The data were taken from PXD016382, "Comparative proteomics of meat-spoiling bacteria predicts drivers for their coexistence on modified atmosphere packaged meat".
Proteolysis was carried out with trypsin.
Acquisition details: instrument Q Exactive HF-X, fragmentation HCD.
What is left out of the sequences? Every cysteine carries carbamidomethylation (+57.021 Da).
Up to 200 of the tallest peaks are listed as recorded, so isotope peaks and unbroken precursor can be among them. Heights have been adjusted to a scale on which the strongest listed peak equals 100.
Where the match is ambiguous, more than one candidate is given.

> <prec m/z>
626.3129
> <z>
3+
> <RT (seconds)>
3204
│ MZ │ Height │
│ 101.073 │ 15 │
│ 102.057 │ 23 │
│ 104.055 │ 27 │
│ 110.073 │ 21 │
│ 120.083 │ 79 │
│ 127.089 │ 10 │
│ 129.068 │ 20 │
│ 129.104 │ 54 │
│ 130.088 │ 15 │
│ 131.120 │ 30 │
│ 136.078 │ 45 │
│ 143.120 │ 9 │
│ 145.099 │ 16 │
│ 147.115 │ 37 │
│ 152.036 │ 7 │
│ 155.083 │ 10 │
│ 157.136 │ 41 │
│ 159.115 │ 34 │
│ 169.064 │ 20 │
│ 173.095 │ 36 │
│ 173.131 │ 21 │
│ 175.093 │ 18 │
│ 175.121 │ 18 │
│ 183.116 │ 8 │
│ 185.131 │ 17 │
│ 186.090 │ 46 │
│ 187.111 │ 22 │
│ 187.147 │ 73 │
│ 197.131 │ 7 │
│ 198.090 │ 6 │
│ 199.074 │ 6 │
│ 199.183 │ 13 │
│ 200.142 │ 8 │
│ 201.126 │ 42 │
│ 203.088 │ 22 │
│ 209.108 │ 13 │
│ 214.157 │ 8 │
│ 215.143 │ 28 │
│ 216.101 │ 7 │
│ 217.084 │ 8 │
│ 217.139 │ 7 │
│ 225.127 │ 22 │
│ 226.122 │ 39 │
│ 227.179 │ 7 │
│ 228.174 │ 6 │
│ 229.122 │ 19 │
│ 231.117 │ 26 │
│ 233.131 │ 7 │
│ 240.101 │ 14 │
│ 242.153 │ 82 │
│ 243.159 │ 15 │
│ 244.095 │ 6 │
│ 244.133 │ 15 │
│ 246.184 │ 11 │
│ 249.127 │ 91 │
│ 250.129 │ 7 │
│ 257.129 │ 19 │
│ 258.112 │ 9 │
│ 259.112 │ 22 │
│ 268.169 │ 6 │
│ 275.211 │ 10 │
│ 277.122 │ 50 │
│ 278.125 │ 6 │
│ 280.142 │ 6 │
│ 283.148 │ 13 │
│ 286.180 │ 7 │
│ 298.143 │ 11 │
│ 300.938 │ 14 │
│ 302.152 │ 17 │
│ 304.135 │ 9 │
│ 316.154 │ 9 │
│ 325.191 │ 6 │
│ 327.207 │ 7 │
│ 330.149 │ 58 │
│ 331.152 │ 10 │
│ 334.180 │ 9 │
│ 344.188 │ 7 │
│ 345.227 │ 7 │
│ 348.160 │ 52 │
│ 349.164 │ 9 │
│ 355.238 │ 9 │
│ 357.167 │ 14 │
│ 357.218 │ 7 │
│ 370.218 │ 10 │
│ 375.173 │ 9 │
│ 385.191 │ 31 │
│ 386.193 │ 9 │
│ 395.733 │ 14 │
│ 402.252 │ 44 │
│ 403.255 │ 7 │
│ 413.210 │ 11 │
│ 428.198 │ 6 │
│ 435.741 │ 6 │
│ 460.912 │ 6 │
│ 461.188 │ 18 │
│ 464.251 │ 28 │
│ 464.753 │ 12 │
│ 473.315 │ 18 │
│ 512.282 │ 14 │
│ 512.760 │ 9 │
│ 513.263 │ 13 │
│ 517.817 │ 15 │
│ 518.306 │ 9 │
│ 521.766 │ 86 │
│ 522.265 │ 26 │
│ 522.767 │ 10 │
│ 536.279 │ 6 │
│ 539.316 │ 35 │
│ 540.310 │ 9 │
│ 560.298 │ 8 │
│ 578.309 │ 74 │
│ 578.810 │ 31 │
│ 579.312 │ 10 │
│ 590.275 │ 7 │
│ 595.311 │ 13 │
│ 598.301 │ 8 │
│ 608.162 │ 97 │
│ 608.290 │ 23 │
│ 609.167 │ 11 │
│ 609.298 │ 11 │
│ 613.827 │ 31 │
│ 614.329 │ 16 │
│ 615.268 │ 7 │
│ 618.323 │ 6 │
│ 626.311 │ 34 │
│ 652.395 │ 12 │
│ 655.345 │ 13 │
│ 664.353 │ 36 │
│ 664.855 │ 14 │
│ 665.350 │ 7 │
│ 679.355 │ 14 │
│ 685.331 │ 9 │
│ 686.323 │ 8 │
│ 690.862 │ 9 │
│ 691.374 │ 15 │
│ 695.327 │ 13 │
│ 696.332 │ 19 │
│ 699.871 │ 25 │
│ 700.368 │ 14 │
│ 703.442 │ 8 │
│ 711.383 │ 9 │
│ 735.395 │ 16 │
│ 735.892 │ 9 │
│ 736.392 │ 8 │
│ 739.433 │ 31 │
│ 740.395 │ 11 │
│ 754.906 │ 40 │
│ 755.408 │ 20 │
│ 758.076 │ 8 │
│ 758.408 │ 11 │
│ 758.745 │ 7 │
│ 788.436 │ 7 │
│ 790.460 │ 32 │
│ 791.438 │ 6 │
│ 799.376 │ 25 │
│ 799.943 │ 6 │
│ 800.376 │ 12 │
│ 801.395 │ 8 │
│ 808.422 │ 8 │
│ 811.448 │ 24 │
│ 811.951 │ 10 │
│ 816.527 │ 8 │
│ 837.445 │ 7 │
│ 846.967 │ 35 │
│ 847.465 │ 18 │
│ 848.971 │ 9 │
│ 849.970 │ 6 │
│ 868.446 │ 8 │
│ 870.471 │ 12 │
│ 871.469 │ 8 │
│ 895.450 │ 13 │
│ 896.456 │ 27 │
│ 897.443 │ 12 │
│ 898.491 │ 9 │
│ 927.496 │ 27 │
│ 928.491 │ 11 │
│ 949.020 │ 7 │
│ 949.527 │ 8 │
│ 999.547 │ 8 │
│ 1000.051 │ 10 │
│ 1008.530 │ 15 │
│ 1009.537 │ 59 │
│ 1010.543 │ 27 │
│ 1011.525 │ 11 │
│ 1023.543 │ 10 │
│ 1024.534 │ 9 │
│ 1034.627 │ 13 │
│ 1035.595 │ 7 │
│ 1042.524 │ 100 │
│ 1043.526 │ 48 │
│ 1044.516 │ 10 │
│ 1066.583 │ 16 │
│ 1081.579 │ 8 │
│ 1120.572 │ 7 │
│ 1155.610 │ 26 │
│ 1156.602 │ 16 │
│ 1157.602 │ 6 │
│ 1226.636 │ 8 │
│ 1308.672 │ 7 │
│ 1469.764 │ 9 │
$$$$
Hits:
- EFAMATALN[Deamidated]GMSLHGGLR (99%)
PTMs: deamidation on N9 | Chemical formula: C80H129N23O25S2 | Calculated monoisotopic mass: 1875.8971 Da | Explained intensity: 39% | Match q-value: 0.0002 | Source protein: Transketolase (tkt, A0A1D2K664) | Organism: Brochothrix thermosphacta
Annotation: y1 +R (175.121), y3 +GL (345.227), y4 +G (402.252), y5 +H (539.316), y6 +L (652.395), y7 +S (739.433), y7^2+ (370.218), y8 +M (870.471), y8^2+ (435.741), y9 +G (927.496), y9^2+ (464.251), y10 +N[Deamidated] (1042.524), y10^2+ (521.766), y11 +L (1155.610), y11^2+ (578.309), y12 +A (1226.636), y12^2+ (613.827), y13^2+ +T (664.353), y14^2+ +A (699.871), b2 +EF (277.122), b3 +A (348.160), y10-18^2+ (512.760), y13-18^2+ (655.345), y14-18^2+ (690.862), b2-18 (259.112), b3-18 (330.149), b4-18 (461.188), a1 (102.057), a2 (249.127), p^3+ (626.311), internal ATA-18 (226.122), internal ATA (244.133), internal TAL-18 (268.169), internal TAL (286.180), internal MAT (304.135), internal ATAL (357.218), internal AMAT (375.173), imm(M) (104.055), imm(H) (110.073), imm(F) (120.083), a2 M+1 (250.129), b2 M+1 (278.125), b3-18 M+1 (331.152), b3 M+1 (349.164), y4 M+1 (403.255), y9^2+ M+1 (464.753), y10^2+ M+1 (522.265), y10^2+ M+2 (522.767), y11^2+ M+1 (578.810), y11^2+ M+2 (579.312), y12^2+ M+1 (614.329), y13^2+ M+1 (664.855), y14^2+ M+1 (700.368), y8 M+1 (871.469), y9 M+1 (928.491), y10 M+1 (1043.526)